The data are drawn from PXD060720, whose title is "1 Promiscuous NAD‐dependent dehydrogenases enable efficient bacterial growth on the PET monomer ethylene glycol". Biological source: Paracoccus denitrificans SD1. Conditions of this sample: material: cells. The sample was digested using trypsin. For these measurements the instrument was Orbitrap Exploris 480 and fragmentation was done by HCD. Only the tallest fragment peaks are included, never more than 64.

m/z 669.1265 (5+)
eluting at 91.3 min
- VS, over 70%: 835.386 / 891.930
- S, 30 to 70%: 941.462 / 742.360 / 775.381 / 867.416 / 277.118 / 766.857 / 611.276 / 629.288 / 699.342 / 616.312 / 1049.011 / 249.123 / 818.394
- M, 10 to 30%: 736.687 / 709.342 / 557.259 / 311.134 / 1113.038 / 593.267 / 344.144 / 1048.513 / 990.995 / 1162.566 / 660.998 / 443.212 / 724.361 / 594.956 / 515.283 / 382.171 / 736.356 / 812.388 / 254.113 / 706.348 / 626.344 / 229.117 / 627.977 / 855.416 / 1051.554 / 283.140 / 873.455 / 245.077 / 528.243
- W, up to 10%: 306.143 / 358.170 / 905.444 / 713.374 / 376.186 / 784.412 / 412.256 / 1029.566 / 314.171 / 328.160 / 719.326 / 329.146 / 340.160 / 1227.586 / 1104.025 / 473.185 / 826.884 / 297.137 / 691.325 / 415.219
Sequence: EAAGAQTIFEVEDVVIHDADSDRPHVTYTR [0.99]
Elemental formula: C144H221N41O51; Monoisotopic mass: 3340.5960 Da; Error: +0.0 ppm; Matched intensity: 80%; Cleavages seen: 17 of 29; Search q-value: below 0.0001; Organism: Paracoccus denitrificans; Residues whose order the peaks leave open: E1-G4, A5-Q6, A19-D20, S21-D22, P24-R30
Ions assigned: {"229.117": "internal EV", "245.077": "internal ED", "249.123": "internal FE-CO", "254.113": "b(3)-H2O", "277.118": "internal FE", "311.134": "b(4)-H2O", "314.171": "internal DVV", "328.160": "internal AGAQ", "329.146": "b(4)", "344.144": "internal VED", "358.170": "internal GAQT", "376.186": "internal FEV", "382.171": "b(5)-H2O", "443.212": "internal VEDV", "473.185": "internal EVED", "515.283": "y(8)++", "528.243": "b(6)", "557.259": "y(14)+++", "594.956": "y(15)+++", "611.276": "b(7)-H2O", "616.312": "y(10)++", "627.977": "y(16)+++", "629.288": "b(7)", "660.998": "y(17)+++", "699.342": "y(18)+++", "709.342": "y(12)++", "724.361": "b(8)-H2O", "766.857": "y(13)++", "775.381": "y(20)+++", "818.394": "y(21)+++", "835.386": "y(14)++", "867.416": "y(22)+++", "873.455": "y(7)", "891.930": "y(15)++", "905.444": "b(17)++", "941.462": "y(16)++", "990.995": "y(17)++", "1029.566": "y(8)", "1048.513": "y(18)++", "1049.011": "y(18)++ isotope", "1104.025": "y(19)-H2O++", "1113.038": "y(19)++", "1162.566": "y(20)++"}